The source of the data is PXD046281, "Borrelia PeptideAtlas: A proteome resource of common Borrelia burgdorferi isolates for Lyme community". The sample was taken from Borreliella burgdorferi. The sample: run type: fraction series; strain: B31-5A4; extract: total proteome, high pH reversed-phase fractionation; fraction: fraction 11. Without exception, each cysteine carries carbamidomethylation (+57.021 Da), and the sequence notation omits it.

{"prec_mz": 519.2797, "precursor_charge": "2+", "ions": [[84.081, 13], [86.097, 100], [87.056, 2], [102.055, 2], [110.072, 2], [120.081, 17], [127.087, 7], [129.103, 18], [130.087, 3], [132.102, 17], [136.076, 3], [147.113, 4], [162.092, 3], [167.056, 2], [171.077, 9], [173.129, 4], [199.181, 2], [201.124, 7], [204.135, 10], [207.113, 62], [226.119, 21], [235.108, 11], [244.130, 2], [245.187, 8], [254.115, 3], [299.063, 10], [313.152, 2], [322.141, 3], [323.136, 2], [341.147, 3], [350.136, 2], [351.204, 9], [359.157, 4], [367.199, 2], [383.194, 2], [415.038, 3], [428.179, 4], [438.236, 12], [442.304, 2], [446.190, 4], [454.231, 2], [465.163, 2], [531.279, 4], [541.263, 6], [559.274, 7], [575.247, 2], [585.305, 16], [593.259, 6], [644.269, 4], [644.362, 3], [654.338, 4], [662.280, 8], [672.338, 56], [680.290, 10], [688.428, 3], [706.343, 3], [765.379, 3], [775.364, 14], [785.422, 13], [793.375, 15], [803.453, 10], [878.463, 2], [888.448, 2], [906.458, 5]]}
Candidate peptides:
* N(+0.98)KSFN(+0.98)ISII, probability 98%
Modifications: deamidation on N1 and deamidation on N5
Monoisotopic mass: 1036.5441 Da
Error: +0.7 ppm
Explained intensity: 39%
Neutral mass: 1036.545 Da
Order not shown by the fragments: N1-K2, S3-N5
Interpreted peaks:
imm(K-17) 84.081
imm(L/I) 86.097
imm(F) 120.081
y(1) 132.102
b(2)-18 226.119
b(2) 244.130
y(2) 245.187
b(3)-18 313.152
int SFN(+0.98) 350.136
b(5)-18 575.247
b(5) 593.259
b(6) 706.343
a(7) 765.379
b(7)-18 775.364
b(7) 793.375
a(8) 878.463
b(8)-18 888.448
b(8) 906.458